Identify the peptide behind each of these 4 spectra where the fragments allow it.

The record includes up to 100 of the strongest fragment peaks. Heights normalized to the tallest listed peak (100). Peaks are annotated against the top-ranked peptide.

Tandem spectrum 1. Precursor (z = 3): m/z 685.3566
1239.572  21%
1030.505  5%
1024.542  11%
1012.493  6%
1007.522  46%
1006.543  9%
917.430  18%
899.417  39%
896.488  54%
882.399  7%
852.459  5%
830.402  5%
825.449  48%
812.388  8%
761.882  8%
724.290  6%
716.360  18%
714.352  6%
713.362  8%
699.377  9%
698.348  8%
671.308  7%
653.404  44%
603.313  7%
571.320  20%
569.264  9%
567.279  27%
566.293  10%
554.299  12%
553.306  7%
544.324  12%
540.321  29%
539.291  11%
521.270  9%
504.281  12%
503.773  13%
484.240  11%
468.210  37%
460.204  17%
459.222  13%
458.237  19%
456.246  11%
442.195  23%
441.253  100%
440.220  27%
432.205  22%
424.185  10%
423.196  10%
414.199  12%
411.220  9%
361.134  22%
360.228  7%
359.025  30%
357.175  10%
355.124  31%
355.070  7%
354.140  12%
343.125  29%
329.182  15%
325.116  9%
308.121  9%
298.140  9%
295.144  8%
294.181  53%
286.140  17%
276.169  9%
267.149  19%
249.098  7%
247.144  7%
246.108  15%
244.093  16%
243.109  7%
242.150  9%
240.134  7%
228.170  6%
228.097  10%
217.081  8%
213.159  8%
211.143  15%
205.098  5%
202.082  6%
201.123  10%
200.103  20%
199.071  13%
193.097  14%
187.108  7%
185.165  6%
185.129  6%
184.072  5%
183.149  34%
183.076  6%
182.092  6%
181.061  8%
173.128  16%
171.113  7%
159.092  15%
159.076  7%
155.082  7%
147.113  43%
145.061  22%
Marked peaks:
  147.113 y1 +K
  294.181 y2 +F
  441.253 y3 +F
  540.321 y4 +V
  653.404 y5 +L
  825.449 y7 +GD
  896.488 y8 +A
  1024.542 y9 +Q
  145.061 b2 +SG
  246.108 b3 +T
  361.134 b4 +D
  460.204 b5 +V
  716.360 b7 +KQ
  830.402 b8 +N
  917.430 b9 +S
  459.222 b9 2+
  1030.505 b10 +L
  276.169 y2-H2O
  1006.543 y9-H2O
  1007.522 y9-NH3
  503.773 y9-H2O 2+
  228.097 b3-H2O
  343.125 b4-H2O
  442.195 b5-H2O
  286.140 b6-NH3 2+
  698.348 b7-H2O
  812.388 b8-H2O
  899.417 b9-H2O
  1012.493 b10-H2O
  432.205 a5
  159.076 internal-GT
  173.128 internal-SL-CO
  184.072 internal-NS-H2O
  185.165 internal-LV-CO
  199.071 internal-TD-H2O
  200.103 internal-QA
  201.123 internal-SL
  202.082 internal-NS
  213.159 internal-LV
  217.081 internal-TD
  228.170 internal-VK
  242.150 internal-LQ
  243.109 internal-QN
  244.093 internal-AGD
  247.144 internal-VF
  267.149 internal-FF-CO
  295.144 internal-FF
  329.182 internal-SLQ
  357.175 internal-AGDL
  360.228 internal-LVF
  458.237 internal-KQNS
Possible peptides:
  SGTDVKQNSLQAGDLVFFK (0.99)
Precursor mass error: -0.0 ppm
Intensity explained: 62%
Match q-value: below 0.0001

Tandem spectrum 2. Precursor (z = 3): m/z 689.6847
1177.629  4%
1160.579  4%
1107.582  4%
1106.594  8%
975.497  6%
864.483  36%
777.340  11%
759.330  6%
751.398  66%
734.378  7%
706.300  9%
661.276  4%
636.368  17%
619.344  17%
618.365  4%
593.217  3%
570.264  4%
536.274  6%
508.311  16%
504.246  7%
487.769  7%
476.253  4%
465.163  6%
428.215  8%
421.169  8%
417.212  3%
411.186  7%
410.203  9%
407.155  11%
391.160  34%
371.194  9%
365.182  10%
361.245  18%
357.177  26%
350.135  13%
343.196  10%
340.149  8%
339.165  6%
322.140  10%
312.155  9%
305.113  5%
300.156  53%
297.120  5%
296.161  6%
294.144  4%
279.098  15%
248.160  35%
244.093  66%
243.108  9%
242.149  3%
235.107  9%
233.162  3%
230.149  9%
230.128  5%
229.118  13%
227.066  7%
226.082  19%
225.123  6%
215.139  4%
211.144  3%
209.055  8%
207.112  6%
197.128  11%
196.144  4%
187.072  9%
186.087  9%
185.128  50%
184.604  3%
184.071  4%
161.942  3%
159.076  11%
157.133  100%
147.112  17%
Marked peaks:
  147.112 y1 +K
  248.160 y2 +T
  361.245 y3 +L
  508.311 y4 +F
  636.368 y5 +Q
  751.398 y6 +D
  864.483 y7 +I
  1106.594 y9 +NQ
  1177.629 y10 +A
  185.128 b2 +AL
  300.156 b3 +D
  371.194 b4 +A
  777.340 b7 +YDQ
  230.149 y2-H2O
  618.365 y5-H2O
  619.344 y5-NH3
  734.378 y6-NH3
  975.497 y8-NH3
  487.769 y8-H2O 2+
  1160.579 y10-NH3
  759.330 b7-H2O
  157.133 a2
  343.196 a4
  159.076 internal-DA-CO
  186.087 internal-AN
  187.072 internal-DA
  197.128 internal-LT-H2O
  207.112 internal-AY-CO
  215.139 internal-LT
  229.118 internal-LD
  235.107 internal-AY
  242.149 internal-QL
  243.108 internal-NQ
  244.093 internal-DQ
  279.098 internal-YD
  350.135 internal-DAY
  357.177 internal-DQL
  391.160 internal-DQF
  407.155 internal-YDQ
  428.215 internal-DQLA
  465.163 internal-DAYD
  504.246 internal-IDQF
Possible peptides:
  ALDAYDQLANQIDQFLTK (0.99)
Precursor mass error: +0.1 ppm
Intensity explained: 81%
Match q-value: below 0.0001

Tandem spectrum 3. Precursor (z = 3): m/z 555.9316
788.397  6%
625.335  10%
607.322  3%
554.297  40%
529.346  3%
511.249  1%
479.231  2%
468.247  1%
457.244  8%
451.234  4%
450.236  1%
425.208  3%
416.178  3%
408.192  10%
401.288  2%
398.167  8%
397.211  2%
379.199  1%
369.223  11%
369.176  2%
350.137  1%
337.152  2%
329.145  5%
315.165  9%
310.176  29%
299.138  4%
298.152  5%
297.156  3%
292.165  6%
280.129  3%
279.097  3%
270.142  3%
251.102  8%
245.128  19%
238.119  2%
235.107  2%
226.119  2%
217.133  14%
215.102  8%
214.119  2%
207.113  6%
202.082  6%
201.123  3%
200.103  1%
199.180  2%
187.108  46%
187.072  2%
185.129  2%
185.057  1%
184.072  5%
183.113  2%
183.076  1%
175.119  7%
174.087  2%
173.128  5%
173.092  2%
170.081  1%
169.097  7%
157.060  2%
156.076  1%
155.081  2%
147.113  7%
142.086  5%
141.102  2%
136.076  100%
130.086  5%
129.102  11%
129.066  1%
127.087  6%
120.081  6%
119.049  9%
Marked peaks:
  147.113 y1 +K
  310.176 y2 +Y
  457.244 y3 +F
  554.297 y4 +P
  625.335 y5 +A
  788.397 y6 +Y
  215.102 b2 +DV
  329.145 b3 +N
  416.178 b4 +S
  129.102 y1-H2O
  130.086 y1-NH3
  292.165 y2-H2O
  398.167 b4-H2O
  511.249 b5-H2O
  187.108 a2
  141.102 internal-AP-CO
  169.097 internal-AP
  173.128 internal-SL-CO
  174.087 internal-NS-CO
  183.113 internal-SL-H2O
  184.072 internal-NS-H2O
  185.129 internal-LA
  187.072 internal-AD
  201.123 internal-SL
  202.082 internal-NS
  207.113 internal-YA-CO
  214.119 internal-VN
  217.133 internal-PF-CO
  235.107 internal-YA
  245.128 internal-PF
  251.102 internal-DY-CO
  279.097 internal-DY
  297.156 internal-NSL-H2O
  315.165 internal-NSL
  350.137 internal-ADY
  408.192 internal-PFY
  479.231 internal-YAPF
  120.081 F immonium
  136.076 Y immonium
Possible peptides:
  DVNSLADYYAPFYK (0.99)
Precursor mass error: +0.4 ppm
Intensity explained: 81%
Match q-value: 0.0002

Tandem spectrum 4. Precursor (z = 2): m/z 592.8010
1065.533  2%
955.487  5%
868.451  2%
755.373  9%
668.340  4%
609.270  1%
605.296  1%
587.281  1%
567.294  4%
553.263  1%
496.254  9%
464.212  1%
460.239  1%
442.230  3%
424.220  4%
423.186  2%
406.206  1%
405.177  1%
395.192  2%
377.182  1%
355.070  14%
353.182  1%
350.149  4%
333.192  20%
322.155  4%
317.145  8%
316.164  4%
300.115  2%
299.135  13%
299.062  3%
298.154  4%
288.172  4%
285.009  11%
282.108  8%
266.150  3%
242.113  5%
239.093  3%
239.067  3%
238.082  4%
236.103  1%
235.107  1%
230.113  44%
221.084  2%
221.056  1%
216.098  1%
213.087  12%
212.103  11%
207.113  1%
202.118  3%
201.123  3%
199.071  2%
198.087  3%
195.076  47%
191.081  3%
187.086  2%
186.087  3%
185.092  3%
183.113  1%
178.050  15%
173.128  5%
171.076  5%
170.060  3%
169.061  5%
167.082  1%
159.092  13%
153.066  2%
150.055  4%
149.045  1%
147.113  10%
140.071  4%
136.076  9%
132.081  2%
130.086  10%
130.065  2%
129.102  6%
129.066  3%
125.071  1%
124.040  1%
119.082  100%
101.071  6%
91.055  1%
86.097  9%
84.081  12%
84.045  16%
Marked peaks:
  147.113 y1 +K
  333.192 y2 +W
  496.254 y3 +Y
  567.294 y4 +A
  668.340 y5 +T
  755.373 y6 +S
  868.451 y7 +L
  955.487 y8 +S
  230.113 b2 +TQ
  317.145 b3 +S
  129.102 y1-H2O
  130.086 y1-NH3
  316.164 y2-NH3
  1065.533 y9-H2O
  212.103 b2-H2O
  213.087 b2-NH3
  299.135 b3-H2O
  202.118 a2
  423.186 internal-STAY
  84.045 Q-NH3 immonium
  84.081 K-NH3 immonium
  86.097 L/I immonium
  101.071 Q immonium
  136.076 Y immonium
  159.092 W immonium
Possible peptides:
  TQSLSTAYWK (0.50)
  TQSISTAYWK (0.50)
Leucine and isoleucine cannot be told apart here.

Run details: Origin (species): Priestia megaterium NBRC 15308 = ATCC 14581. The study examines the expression of two isoleucyl-tRNA synthetase genes (ileS1, constitutive; ileS2, stress-induced and conferring mupirocin resistance) in Priestia megaterium. Cells were grown under control conditions and with mupirocin, and their proteomes were analysed. Sample conditions: strain: NBRC 15308 (ATCC 14581). Cleaved with trypsin. The data come from Q Exactive.